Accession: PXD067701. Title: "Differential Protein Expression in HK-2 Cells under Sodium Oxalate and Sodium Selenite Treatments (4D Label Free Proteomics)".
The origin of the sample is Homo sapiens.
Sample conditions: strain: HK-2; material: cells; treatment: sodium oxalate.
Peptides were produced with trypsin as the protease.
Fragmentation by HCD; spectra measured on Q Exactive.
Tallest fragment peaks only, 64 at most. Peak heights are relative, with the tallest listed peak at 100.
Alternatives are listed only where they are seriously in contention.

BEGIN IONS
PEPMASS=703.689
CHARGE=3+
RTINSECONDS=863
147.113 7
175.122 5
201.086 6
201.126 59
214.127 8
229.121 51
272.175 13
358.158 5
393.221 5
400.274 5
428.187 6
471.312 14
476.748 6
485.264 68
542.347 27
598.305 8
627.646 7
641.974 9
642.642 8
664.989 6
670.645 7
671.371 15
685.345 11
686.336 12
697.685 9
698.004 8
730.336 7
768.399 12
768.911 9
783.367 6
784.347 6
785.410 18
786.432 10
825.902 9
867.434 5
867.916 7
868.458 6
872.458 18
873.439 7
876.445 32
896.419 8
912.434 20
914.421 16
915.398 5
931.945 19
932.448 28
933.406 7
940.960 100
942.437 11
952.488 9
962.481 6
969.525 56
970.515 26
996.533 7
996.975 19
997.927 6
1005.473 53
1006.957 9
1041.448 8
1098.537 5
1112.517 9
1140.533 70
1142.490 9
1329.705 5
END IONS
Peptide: VEETDRPSPEPSNEAAKPR [near certain, 99%]
Theoretical neutral mass: 2108.0134 Da
Intensity explained: 76%
Cleavages seen: 17 of 18
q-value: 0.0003
Protein match: Opioid growth factor receptor-like protein 1 (OGFRL1, Q5TC84)
Order not shown by the fragments: P7-S8
Peak assignments: {"175.122": "y1+", "272.175": "y2+", "400.274": "y3+", "471.312": "y4+", "542.347": "y5+", "671.371": "y6+", "393.221": "y7++", "872.458": "y8+", "969.525": "y9+", "485.264": "y9++", "1098.537": "y10+", "598.305": "y11++", "768.399": "y14++", "825.902": "y15++", "876.445": "y16++", "940.960": "y17++", "627.646": "y17+++", "1005.473": "y18++", "229.121": "b2+", "358.158": "b3+", "730.336": "b6+", "914.421": "b8+", "1140.533": "b10+", "784.347": "b14++", "952.488": "y9-NH3+", "476.748": "y9-NH3++", "867.434": "y16-H2O++", "867.916": "y16-NH3++", "931.945": "y17-H2O++", "932.448": "y17-NH3++", "996.975": "y18-NH3++", "896.419": "b8-H2O+", "201.126": "a2+", "1112.517": "a10+", "697.685": "precursor-H2O+++", "698.004": "precursor-NH3+++", "201.086": "int. EA"}